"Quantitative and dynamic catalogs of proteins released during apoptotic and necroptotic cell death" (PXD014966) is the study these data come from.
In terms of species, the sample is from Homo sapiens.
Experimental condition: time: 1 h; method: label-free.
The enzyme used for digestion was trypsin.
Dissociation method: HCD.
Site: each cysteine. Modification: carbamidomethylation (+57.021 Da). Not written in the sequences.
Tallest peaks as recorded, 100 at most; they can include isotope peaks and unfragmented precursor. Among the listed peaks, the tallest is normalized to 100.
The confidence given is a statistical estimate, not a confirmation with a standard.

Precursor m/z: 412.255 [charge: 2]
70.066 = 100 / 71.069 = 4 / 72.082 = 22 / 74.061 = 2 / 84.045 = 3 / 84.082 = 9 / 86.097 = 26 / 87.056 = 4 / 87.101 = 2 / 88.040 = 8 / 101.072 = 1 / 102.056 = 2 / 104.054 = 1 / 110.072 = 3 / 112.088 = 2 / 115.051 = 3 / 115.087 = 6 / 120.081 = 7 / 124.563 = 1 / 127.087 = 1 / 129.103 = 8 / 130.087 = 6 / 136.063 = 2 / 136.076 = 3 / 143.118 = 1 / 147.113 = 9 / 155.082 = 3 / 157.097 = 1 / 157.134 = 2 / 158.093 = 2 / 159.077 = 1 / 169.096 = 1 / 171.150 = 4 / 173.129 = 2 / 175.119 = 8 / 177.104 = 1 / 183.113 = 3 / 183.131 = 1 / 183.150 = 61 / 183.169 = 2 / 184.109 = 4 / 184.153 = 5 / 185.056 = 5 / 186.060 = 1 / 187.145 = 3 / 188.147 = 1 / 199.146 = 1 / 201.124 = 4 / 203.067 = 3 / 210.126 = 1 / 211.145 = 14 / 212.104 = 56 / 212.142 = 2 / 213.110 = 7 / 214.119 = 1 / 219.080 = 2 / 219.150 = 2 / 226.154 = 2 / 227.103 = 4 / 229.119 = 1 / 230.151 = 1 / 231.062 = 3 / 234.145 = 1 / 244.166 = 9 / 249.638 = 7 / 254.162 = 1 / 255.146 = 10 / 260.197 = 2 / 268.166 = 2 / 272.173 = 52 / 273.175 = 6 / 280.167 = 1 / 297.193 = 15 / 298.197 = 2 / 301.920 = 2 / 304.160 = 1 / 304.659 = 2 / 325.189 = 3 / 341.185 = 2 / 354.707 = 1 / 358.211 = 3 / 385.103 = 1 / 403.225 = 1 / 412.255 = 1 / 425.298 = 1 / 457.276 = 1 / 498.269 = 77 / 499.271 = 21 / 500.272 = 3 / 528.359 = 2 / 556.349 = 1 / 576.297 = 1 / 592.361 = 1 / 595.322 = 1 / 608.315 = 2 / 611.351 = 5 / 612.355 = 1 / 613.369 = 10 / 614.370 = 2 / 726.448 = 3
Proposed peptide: PIGVVNPK (95%)
Chemical formula: C38H66N10O10
Calculated monoisotopic mass: 822.4963 Da
Species: Homo sapiens
Observed mass: 822.495 Da
Stretches of unproven order: none
What each peak is: 70.066 [Imm-P], 183.150 [a2], 212.104 [internal NP], 86.097 [Imm-L/I], 72.082 [Imm-V], 211.145 [b2], 613.369 [y6], 147.113 [y1], 84.082 [Imm-K-17], 244.166 [y2], 129.103 [y1-18], 130.087 [y1-17], 184.153 [a2 13C], 171.150 [internal VV-28], 184.109 [internal NP-28], 71.069 [Imm-P 13C], 87.056 [Imm-N], 358.211 [y3], 726.448 [y7], 341.185 [y3-17], 614.370 [y6 13C], 268.166 [b3], 87.101 [Imm-L/I 13C], 226.154 [y2-18], 412.255 [parent^2], 214.119 [internal VN], 556.349 [y5], 199.146 [internal VV], 457.276 [y4], 157.097 [internal GV]